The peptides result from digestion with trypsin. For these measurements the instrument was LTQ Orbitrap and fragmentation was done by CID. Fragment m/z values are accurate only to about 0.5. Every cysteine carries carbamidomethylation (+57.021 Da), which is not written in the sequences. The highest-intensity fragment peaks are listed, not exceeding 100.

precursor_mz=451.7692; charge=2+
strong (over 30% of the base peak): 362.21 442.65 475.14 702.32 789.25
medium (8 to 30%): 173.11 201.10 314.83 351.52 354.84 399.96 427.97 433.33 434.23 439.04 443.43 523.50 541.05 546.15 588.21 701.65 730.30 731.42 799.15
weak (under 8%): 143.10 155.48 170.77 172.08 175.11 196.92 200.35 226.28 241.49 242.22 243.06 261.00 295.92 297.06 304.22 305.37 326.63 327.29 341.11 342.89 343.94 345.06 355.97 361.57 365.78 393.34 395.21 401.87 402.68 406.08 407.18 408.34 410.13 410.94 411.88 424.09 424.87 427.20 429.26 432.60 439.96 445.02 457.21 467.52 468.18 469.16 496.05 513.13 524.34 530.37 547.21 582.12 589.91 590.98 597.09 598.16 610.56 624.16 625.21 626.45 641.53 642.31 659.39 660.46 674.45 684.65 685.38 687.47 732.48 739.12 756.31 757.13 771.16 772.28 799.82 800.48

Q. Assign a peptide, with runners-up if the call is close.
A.
1) LSNLLTNK - 99%

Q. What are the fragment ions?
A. 702.32 y6+; 442.65 prec-H2O++; 475.14 y4+; 362.21 y3+; 789.25 y7+; 427.97 b4+; 541.05 b5+; 588.21 y5+; 201.10 b2+; 314.83 b3+; 173.11 a2+; 351.52 y6++; 345.06 y3-NH3+; 261.00 y2+; 624.16 b6-H2O+; 410.13 b4-H2O+; 756.31 b7+; 457.21 y4-H2O+; 642.31 b6+; 757.13 b7+ M+1; 297.06 b3-H2O+

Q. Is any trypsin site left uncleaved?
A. No missed cleavages.